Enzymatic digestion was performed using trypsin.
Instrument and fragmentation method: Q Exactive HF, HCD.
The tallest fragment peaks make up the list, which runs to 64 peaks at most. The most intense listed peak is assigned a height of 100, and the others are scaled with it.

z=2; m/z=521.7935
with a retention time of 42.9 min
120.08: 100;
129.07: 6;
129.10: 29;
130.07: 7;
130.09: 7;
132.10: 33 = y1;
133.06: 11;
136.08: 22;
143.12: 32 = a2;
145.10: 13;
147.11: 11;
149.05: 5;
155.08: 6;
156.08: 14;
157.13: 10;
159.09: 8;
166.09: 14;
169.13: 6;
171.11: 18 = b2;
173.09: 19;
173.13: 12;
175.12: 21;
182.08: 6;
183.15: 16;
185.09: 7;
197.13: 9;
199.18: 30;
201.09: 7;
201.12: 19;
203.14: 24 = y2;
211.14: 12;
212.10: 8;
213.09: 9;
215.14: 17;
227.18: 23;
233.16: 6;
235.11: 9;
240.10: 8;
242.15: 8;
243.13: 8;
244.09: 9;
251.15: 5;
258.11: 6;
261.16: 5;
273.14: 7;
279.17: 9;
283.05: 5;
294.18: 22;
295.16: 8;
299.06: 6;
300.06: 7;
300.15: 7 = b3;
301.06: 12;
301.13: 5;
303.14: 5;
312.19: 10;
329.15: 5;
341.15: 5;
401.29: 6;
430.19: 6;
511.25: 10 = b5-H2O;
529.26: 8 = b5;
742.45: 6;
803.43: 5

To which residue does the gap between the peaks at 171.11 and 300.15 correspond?
The step is 129.04; glutamate (E) has residue mass 129.04 and matches it.

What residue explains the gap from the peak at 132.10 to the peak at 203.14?
A residue mass of 71.04, that of alanine (A), matches the observed gap of 71.04.

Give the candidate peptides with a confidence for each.
VAEQTPLTAL
Conf.: 99%

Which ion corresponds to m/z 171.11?
Peak at m/z 171.11, assigned b2: the first 2 residues (VA), charge 1+.

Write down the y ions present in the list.
y1 and y2.